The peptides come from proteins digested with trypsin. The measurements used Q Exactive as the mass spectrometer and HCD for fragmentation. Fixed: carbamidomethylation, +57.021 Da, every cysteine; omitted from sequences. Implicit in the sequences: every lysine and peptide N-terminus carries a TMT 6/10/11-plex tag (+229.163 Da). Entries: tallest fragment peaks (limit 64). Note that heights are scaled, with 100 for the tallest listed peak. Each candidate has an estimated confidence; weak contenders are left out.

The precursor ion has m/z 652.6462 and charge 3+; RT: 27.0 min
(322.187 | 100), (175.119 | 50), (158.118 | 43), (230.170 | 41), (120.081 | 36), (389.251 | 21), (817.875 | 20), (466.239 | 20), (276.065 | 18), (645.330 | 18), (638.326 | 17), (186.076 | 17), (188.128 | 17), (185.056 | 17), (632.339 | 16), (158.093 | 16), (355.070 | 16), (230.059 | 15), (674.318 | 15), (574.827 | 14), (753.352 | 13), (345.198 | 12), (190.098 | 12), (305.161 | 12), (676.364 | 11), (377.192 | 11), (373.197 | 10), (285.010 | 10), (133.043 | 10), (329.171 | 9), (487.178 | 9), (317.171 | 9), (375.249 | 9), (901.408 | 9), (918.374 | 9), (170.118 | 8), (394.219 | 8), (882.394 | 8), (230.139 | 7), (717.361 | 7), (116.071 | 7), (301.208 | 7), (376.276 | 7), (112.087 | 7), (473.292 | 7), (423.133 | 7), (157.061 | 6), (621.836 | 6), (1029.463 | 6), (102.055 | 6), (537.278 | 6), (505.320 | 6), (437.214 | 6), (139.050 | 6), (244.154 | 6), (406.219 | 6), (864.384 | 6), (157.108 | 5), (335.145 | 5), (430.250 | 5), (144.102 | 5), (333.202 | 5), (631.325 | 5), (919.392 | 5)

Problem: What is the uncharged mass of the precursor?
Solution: Take the m/z, subtract 1.00728, multiply what remains by 3, and you get 1954.917 Da.

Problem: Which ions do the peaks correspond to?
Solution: 175.119 = y1; 322.187 = y2; 437.214 = y3; 301.208 = b1; 430.250 = b2; 674.318 = b4; 638.326 = b7^2; 817.875 = b10^2; 157.108 = y1-H2O; 158.093 = y1-NH3; 305.161 = y2-NH3; 717.361 = internal DEDK; 102.055 = E immonium; 112.087 = R-NH3 immonium; 120.081 = F immonium; 230.170 = cleaved tag

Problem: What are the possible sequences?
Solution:
1. AEEDEDKEDDFR (confident)

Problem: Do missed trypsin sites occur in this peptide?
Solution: The enzyme failed to cut after K7, giving a count of 1.